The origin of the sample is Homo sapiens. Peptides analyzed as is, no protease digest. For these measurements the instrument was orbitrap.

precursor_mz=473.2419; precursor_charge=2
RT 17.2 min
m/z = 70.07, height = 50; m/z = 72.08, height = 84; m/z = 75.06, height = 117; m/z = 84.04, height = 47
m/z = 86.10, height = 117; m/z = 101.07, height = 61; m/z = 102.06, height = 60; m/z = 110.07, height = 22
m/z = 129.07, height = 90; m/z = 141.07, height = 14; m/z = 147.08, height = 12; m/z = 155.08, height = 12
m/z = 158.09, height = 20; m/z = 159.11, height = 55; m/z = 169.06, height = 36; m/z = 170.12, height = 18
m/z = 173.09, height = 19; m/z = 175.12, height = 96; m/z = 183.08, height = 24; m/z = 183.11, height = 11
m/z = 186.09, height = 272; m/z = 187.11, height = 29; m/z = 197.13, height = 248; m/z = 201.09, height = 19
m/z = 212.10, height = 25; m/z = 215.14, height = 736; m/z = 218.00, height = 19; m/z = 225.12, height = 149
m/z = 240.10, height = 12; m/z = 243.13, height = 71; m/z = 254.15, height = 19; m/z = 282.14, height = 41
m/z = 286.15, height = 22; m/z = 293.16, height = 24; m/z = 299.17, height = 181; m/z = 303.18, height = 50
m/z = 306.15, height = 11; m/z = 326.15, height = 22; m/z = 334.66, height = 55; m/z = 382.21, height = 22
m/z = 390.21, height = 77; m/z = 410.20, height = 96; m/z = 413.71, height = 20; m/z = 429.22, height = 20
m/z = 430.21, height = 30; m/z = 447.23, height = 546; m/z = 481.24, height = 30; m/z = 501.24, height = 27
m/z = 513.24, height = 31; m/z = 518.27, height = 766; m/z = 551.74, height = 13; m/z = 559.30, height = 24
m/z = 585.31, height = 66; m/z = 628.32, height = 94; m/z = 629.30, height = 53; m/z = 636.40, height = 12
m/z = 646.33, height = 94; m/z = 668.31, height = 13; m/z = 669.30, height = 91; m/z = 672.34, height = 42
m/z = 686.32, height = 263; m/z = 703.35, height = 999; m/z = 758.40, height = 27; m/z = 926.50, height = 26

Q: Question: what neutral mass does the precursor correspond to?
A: Applying (m/z − 1.00728) × 2 yields 944.469 Da.

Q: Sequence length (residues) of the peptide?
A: Number of residues: 9.

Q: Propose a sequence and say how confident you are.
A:
  EIGQAGSQR | 0.99

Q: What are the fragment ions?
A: y1 (175.12) | y2 (303.18) | y3 (390.21) | y4 (447.23) | y5 (518.27) | y6 (646.33) | y7 (703.35) | b2 (243.13) | y1-17 (158.09) | y2-17 (286.15) | y4-18 (429.22) | y4-17 (430.21) | y5-17 (501.24) | y6-18 (628.32) | y6-17 (629.30) | y7-17 (686.32) | b2-18 (225.12) | b3-18 (282.14) | b4-18 (410.20) | b5-18 (481.24) | a1 (102.06) | a2 (215.14) | AG internal (129.07) | GQ internal (186.09) | IGQ internal (299.17) | Imm-E-18 (84.04) | Imm-L/I (86.10) | Imm-Q (101.07)

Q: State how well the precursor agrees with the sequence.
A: Error +1.8 ppm vs. calculated m/z 473.2411.

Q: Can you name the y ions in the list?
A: y1, y2, y3, y4, y5, y6 and y7.

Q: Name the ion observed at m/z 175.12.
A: m/z 175.12 represents y1, namely the last residue (R), charge 1+.

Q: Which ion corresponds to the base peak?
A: m/z 703.35 = y7; the last 7 residues (GQAGSQR), charge 1+.